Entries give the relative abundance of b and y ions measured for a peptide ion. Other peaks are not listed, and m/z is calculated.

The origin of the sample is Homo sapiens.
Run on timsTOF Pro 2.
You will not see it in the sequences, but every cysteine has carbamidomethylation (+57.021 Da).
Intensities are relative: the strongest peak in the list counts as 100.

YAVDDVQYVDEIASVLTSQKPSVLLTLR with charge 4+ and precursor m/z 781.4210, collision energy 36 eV
389.251	51	y3
449.203	61	b4
502.335	42	y4
564.230	16	b5
577.866	33	y10++
615.419	100	y5
621.382	79	y11++
663.298	55	b6
671.906	49	y12++
714.487	33	y6
728.448	88	y13++
791.357	28	b7
801.519	51	y7
821.499	67	y15++
857.017	87	y16++
898.572	14	y8
954.420	14	b8
978.080	50	y18++
1026.667	14	y9
1035.594	57	y19++
1053.489	33	b9
1085.128	61	y20++
1241.758	13	y11
1297.558	13	b11
1342.805	13	y12
1554.958	14	y14

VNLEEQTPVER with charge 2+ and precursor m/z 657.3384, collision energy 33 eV
214.119	13	b2
327.203	30	b3
456.245	48	b4
500.283	100	y4
585.288	16	b5
601.330	42	y5
713.346	42	b6
729.389	35	y6
814.394	7	b7
858.432	52	y7
987.474	24	y8
1100.558	27	y9
1214.601	13	y10

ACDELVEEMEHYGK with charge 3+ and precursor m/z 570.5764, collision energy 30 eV
347.102	37	b3
367.198	79	y3
382.673	79	y6++
447.195	64	y7++
476.145	35	b4
504.257	60	y4
511.716	74	y8++
561.250	100	y9++
589.229	14	b5
617.792	13	y10++
633.299	28	y5
682.314	55	y11++
688.297	63	b6
764.340	58	y6
893.382	62	y7
1022.425	15	y8
1121.493	81	y9
1234.577	41	y10

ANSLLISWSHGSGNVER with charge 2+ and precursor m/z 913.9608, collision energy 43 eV
273.119	14	b3
304.162	100	y2
386.203	60	b4
403.230	19	y3
499.287	69	b5
612.372	61	b6
661.326	48	y6
718.348	22	y7
855.407	62	y8
942.439	39	y9
1128.518	10	y10
1166.595	12	b11
1215.550	10	y11
1253.627	21	b12
1310.649	24	b13
1328.634	10	y12
1441.718	44	y13
1652.803	10	b16

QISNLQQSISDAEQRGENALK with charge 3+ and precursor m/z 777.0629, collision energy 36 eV
443.225	24	b4
458.254	100	y8++
556.309	23	b5
558.294	58	y10++
659.323	35	y12++
715.865	49	y13++
759.381	48	y14++
787.442	42	y7
823.411	77	y15++
887.440	42	y16++
943.982	41	y17++
1001.003	25	y18++
1035.496	65	b19++
1044.519	73	y19++
1044.543	60	y9
1099.574	11	b10
1230.607	22	y11
1317.639	24	y12
1517.755	10	y14
1645.814	44	y15

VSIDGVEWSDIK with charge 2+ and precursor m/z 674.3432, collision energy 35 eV
260.197	84	y2
375.224	68	y3
415.219	69	b4
462.256	95	y4
571.309	85	b6
648.335	65	y5
700.351	16	b7
777.378	98	y6
876.446	18	y7
886.430	18	b8
933.468	90	y8
1048.495	100	y9
1161.579	48	y10
1248.611	60	y11

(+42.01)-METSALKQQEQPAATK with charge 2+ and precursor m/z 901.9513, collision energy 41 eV
248.160	85	y2
390.235	69	y4
404.149	41	b3
487.287	65	y5
562.218	29	b5
615.346	15	y6
675.302	21	b6
744.389	100	y7
872.447	47	y8
931.455	16	b8
1059.514	43	b9
1128.601	54	y10
1188.557	22	b10
1241.685	18	y11
1316.615	35	b11
1484.705	31	b13
1500.802	15	y14

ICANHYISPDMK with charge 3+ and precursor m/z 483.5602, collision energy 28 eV
274.122	80	b2
278.153	69	y2
393.180	100	y3
490.233	80	y4
495.739	73	y8++
577.265	37	y5
596.261	44	b5
668.295	71	y11++
690.349	85	y6
759.324	92	b6
853.412	81	y7
990.471	75	y8

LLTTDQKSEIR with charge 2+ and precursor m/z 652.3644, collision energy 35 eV
227.175	23	b2
328.223	66	b3
504.278	8	y4
632.373	13	y5
760.431	41	y6
875.458	9	y7
976.506	62	y8
1077.553	100	y9

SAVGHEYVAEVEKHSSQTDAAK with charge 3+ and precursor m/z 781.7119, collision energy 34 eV
289.187	64	y3
372.669	62	b7++
452.225	33	b5
472.725	56	y9++
522.243	72	b10++
536.773	49	y10++
581.268	13	b6
601.294	13	y11++
633.320	67	y6
636.299	51	b12++
650.828	46	y12++
700.346	55	b13++
720.352	35	y7
744.331	80	b7
800.402	58	y15++
807.384	47	y8
812.392	14	b15++
843.400	27	b8
855.908	49	b16++
881.934	35	y16++
914.437	24	b9
919.937	72	b17++
944.443	38	y9
946.455	13	y17++
1014.985	71	y18++
1043.479	45	b10
1043.495	25	y19++
1063.493	25	b20++
1093.030	54	y20++
1099.011	100	b21++
1201.581	51	y11
1271.590	58	b12
1300.649	26	y12
1399.685	27	b13

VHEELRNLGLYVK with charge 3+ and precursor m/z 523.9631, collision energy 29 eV
237.135	67	b2
246.181	58	y2
366.177	94	b3
409.245	77	y3
496.270	81	b8++
522.329	61	y4
524.780	100	b9++
538.335	92	y9++
579.350	19	y5
581.322	95	b10++
602.856	34	y10++
667.377	62	y11++
692.434	22	y6
735.907	17	y12++
764.405	48	b6
806.477	38	y7
962.578	39	y8
1048.553	61	b9
1161.637	44	b10
1324.701	58	b11

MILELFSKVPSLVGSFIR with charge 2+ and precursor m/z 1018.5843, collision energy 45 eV
487.258	53	b4
579.325	21	y5
600.343	64	b5
678.393	37	y6
747.411	22	b6
975.562	100	y9
1061.606	38	b9
1074.631	25	y10
1289.758	26	y12
1549.910	33	y14

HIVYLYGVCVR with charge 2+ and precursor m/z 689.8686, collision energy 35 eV
251.150	100	b2
350.219	10	b3
434.218	10	y3
513.282	47	b4
533.286	19	y4
590.308	56	y5
626.366	51	b5
753.371	39	y6
789.429	39	b6
866.455	22	y7
1029.519	34	y8
1128.587	80	y9
1241.671	24	y10